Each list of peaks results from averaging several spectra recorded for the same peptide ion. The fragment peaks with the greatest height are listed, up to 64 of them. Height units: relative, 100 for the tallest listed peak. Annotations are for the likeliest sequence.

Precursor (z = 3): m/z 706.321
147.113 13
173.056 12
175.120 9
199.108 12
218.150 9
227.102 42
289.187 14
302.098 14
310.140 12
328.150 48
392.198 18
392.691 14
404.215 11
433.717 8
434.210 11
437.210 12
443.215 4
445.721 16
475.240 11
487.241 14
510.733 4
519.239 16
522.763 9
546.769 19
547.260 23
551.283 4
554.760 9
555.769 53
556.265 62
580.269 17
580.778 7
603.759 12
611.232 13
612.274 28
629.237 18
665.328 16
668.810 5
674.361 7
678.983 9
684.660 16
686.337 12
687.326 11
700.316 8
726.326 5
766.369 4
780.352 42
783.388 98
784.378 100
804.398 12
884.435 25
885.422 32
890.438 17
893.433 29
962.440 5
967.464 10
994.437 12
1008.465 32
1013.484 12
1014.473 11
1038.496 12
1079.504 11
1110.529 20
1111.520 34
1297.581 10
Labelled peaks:
147.113  y1
218.150  y2
289.187  y3
404.215  y4
437.210  b7-NH3²⁺
445.721  b7²⁺
510.733  b8-NH3²⁺
519.239  b8²⁺
551.283  y5
554.760  b9²⁺
603.759  b10-NH3²⁺
612.274  b10²⁺
668.810  b11²⁺
674.361  b5
700.316  precursor-H2O³⁺
726.326  b12²⁺
890.438  b7
Ranked matches:
#1 KYRPETDM(ox)ADLDN(deam)FDAAK (confidence 99%)
Mods: oxidation on M8 and deamidation on N13 | Cleavages seen: 12 of 17 | Protein: Lysine--tRNA ligase, heat inducible (lysU, P0A8N5) | Taxon: Escherichia coli

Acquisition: The sample originates from Escherichia coli. Fragmented by HCD.